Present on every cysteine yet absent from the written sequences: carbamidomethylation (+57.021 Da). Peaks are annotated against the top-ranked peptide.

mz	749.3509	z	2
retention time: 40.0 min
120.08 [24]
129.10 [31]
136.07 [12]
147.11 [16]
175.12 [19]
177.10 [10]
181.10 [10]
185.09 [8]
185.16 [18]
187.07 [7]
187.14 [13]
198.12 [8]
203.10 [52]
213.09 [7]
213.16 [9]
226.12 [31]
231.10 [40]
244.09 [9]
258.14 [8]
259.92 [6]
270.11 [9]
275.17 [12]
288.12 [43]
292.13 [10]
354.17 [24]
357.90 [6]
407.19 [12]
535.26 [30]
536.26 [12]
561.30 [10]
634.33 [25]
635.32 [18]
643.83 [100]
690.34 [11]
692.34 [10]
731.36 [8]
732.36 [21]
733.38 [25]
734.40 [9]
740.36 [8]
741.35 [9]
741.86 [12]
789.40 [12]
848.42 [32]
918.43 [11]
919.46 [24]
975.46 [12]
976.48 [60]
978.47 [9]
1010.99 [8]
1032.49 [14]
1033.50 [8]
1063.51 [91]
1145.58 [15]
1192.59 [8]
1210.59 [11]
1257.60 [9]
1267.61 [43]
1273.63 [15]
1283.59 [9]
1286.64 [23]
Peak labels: y1 +R at 175.12, y4 +SLC at 535.26, y5 +V at 634.33, y6 +V at 733.38, y7 +D at 848.42, y8 +A at 919.46, y9 +G at 976.48, y10 +S at 1063.51, y11 +F at 1210.59, y12 +G at 1267.61, b2 +TE at 231.10, b3 +G at 288.12, y11-18 at 1192.59, b2-18 at 213.09, b3-18 at 270.11, a2 at 203.10, internal EG at 187.07, internal GAD at 244.09, internal GFS at 292.13, F immonium at 120.08
First choice: TEGFSGADVVSLCR - high
Modifications: only the fixed ones | Chemical formula: C62H100N18O23S | Mass error: -3.8 ppm | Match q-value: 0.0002 | Source protein: Meiotic spindle formation protein mei-1 (mei-1, P34808) | Residues: 393-406 | Taxon: Caenorhabditis elegans | Neutral mass: 1496.687 Da | Order not shown by the fragments: T1-E2, S11-C13

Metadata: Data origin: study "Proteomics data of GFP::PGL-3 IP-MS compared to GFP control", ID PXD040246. Origin (species): Caenorhabditis elegans. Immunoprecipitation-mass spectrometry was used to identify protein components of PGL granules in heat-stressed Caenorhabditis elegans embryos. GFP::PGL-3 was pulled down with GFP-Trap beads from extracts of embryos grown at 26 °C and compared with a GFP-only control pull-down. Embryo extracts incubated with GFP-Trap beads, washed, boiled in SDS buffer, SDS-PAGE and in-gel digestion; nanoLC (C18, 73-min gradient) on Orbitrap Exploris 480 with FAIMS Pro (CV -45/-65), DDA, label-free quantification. Recorded for this sample: material: embryos; treatment: heat stress (26 °C); extract: GFP-Trap immunoprecipitation. Protease for the digest: trypsin. Instrument: Orbitrap Exploris 480; fragmentation: HCD.